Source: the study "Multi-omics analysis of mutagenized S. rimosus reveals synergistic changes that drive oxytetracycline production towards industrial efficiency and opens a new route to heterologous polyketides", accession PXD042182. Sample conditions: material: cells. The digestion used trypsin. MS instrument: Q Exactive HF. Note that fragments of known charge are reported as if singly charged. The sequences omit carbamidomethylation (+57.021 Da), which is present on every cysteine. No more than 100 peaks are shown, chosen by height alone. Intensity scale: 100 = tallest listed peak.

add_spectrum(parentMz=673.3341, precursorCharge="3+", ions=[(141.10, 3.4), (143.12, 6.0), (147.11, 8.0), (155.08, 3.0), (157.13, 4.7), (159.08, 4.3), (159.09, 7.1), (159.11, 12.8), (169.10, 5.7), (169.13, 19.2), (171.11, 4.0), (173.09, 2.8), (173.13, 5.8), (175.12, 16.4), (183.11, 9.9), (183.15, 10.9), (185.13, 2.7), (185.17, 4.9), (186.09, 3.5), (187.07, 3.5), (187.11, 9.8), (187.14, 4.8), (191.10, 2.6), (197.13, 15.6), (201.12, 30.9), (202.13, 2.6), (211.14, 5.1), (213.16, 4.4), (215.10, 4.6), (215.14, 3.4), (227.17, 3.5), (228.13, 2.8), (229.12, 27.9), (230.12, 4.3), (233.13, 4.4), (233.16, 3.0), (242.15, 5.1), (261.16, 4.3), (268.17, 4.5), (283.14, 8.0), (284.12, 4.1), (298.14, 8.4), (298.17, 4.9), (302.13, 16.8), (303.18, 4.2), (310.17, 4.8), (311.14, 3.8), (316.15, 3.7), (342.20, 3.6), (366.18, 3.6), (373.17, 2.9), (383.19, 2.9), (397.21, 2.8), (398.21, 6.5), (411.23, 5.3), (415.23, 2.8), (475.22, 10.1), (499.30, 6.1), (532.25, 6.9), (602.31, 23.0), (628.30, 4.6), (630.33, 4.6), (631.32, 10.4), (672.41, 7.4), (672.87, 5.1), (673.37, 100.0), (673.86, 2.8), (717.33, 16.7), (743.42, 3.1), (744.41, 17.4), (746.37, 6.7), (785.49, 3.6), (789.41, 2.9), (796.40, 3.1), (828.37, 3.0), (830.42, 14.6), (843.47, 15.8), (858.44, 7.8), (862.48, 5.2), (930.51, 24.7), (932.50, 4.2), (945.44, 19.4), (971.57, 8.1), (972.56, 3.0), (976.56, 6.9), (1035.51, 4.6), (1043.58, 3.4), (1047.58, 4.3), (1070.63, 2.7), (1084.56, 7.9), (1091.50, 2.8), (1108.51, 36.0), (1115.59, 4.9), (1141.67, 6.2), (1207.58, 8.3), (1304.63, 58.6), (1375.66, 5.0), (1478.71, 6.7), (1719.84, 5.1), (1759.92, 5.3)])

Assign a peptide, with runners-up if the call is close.
LDLSVDAPVYDIDGFNHK
ID confidence: 0.99

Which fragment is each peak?
y_1 147.11, y_3-NH3(2+) 191.10, a_2 201.12, a_2 13C 202.13, b_2 229.12, int(APV) 268.17, int(DAP) 284.12, int(DLS-H2O) 298.14, int(SVD) 302.13, int(DLS) 316.15, b_3 342.20, int(SVDA) 373.17, int(VDAP) 383.19, y_3 398.21, b_4-H2O 411.23, int(PVYD) 475.22, y_5 602.31, y_6 717.33, y_7 830.42, y_8 945.44, y_9 1108.51, y_10 1207.58, y_11 1304.63, y_12 1375.66

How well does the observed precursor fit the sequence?
Calculated m/z 673.3337 implies an error of +0.6 ppm.